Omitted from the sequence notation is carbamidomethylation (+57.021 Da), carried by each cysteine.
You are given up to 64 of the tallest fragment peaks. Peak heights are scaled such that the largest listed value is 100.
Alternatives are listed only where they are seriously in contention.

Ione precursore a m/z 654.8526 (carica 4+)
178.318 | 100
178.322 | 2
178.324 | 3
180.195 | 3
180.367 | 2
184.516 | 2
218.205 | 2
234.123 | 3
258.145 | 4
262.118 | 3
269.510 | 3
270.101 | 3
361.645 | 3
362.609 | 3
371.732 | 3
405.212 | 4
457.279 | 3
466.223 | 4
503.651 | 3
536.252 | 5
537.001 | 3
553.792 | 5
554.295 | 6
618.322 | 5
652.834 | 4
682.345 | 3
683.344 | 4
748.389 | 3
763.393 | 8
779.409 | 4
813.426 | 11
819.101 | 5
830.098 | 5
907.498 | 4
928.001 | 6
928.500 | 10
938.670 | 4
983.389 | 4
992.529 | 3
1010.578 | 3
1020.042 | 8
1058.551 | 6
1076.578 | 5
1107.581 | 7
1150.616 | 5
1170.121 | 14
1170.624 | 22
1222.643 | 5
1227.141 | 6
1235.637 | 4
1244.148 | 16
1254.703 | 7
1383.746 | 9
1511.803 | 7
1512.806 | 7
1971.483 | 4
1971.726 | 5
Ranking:
#1 FNKPFVFLMIEQNTKSPLFMGK [90%]
Monoisotopic mass: 2615.3644 Da
Share of listed intensity explained: 47%
Protein: Alpha-1-antitrypsin (SERPINA1, P01009)
Species: Homo sapiens
Neutral mass: 2615.381 Da
Order not fixed by the main ion series: K3-L8, M9-I10, S16-P17, F19-G21
Interpreted peaks: 234.123 = a2, 262.118 = b2, 466.223 = z4, 553.792 = z10^2, 554.295 = z10^2 isotope, 682.345 = z12^2, 763.393 = z7, 779.409 = y7, 813.426 = c13^2, 907.498 = y8, 928.001 = c15^2, 928.500 = c15^2 isotope, 992.529 = z9, 1010.578 = c8, 1020.042 = c17^2, 1076.578 = c18^2, 1107.581 = z10+1, 1170.121 = z20^2, 1170.624 = z20^2 isotope, 1227.141 = z21^2, 1235.637 = b21^2, 1244.148 = c21^2, 1254.703 = c10, 1383.746 = c11, 1511.803 = c12, 1512.806 = c12 isotope

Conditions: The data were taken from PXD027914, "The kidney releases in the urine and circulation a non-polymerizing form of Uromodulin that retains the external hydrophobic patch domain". Organism(s): Homo sapiens. The sample: method: Orbitrap Fusion Lumos, trypsin digest, EThcD. The digestion used trypsin. Fragmentation was carried out by EThcD.